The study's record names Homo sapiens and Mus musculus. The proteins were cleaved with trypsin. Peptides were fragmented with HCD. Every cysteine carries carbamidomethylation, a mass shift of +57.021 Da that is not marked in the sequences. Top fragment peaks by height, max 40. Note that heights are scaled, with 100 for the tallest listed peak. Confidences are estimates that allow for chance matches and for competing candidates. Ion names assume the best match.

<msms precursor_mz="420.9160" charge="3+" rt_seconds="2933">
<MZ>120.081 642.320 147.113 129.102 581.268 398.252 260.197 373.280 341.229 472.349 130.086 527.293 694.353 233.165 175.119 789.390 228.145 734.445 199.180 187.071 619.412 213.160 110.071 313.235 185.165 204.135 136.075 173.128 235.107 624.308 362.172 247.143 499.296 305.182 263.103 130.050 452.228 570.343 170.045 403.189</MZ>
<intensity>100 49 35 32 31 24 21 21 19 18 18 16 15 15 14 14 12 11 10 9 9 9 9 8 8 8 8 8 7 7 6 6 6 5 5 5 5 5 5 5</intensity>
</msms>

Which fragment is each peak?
[(147.113, "y1"), (260.197, "y2"), (373.280, "y3"), (472.349, "y4"), (619.412, "y5"), (734.445, "y6"), (228.145, "b2"), (341.229, "b3"), (398.252, "b4"), (527.293, "b5"), (642.320, "b6"), (789.390, "b7"), (129.102, "y1-H2O"), (130.086, "y1-NH3"), (624.308, "b6-H2O"), (313.235, "a3"), (499.296, "a5"), (185.165, "int VL-CO"), (187.071, "int GE"), (213.160, "int VL"), (235.107, "int DF-CO"), (247.143, "int FV"), (263.103, "int DF"), (362.172, "int DFV"), (120.081, "imm. F")]

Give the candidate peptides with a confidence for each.
  RAIGEDFVLLK, probability 99%

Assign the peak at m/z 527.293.
The identity of the m/z 527.293 peak is b5: the first 5 residues (RAIGE), charge 1+.